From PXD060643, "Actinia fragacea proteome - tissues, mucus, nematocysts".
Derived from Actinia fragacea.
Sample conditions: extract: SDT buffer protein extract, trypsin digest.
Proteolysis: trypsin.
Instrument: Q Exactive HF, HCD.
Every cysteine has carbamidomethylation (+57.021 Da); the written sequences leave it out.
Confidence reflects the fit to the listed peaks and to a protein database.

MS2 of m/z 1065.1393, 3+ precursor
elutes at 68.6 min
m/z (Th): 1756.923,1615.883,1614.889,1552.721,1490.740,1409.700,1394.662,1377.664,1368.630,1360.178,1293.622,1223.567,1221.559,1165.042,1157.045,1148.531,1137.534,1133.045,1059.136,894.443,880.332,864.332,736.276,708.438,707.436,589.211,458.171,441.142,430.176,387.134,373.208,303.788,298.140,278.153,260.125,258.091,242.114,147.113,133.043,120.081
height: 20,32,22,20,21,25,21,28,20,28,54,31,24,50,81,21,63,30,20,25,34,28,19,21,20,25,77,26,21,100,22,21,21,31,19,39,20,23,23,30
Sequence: CPEAMFQ[+0.9840]PSFLGM[+15.9949]ESAGIHETTYNSIMK (moderate) or CPEAMFQ[+0.9840]P[+15.9949]SFLGMESAGIHETTYNSIMK (very weak)
Protein match: Actin, cytoplasmic-like (LOC116305986, A0A6P8IXP3) | Location: 258-285
Fragment annotation for the leading candidate: 387.134 = b3; 458.171 = b4; 1165.042 = y21^2+; 258.091 = b2; 278.153 = y2; 1223.567 = y10; 120.081 = F immonium; 1133.045 = y21-64^2+; 589.211 = b5; 147.113 = y1; 133.043 = a1; 298.140 = int(PEA); 430.176 = a4; 1059.136 = parent-18^3+; 1368.630 = y24^2+; 736.276 = b6